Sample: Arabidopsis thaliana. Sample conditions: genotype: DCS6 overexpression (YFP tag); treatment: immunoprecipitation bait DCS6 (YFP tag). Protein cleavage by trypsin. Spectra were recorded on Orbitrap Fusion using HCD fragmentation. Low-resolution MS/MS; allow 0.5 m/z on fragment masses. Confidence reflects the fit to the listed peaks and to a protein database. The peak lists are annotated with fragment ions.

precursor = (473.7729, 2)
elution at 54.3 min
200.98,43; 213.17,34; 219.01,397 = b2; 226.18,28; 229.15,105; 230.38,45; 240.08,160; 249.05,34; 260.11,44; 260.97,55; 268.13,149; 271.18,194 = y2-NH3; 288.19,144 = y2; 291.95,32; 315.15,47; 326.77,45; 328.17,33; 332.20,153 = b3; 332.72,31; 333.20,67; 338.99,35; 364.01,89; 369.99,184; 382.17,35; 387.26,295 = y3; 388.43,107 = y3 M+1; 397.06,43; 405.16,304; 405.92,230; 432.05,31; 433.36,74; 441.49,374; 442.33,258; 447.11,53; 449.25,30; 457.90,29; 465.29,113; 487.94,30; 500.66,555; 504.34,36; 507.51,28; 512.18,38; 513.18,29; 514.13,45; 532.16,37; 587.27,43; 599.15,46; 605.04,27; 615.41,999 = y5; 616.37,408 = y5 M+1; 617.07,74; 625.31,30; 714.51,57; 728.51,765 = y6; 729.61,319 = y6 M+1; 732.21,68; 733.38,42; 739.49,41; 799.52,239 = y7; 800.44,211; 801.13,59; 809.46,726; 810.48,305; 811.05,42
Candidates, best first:
#1 M(+15.99)ALDIVLR, 0.99
Precursor error: -0.5 ppm
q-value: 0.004
Protein: (thale cress) hypothetical protein (AXX17_At5g56720, A0A178UDG0)
Protein's organism: Arabidopsis thaliana
Specificity: one end was not made by the enzyme
Stretches of unproven order: D4-I5, L7-R8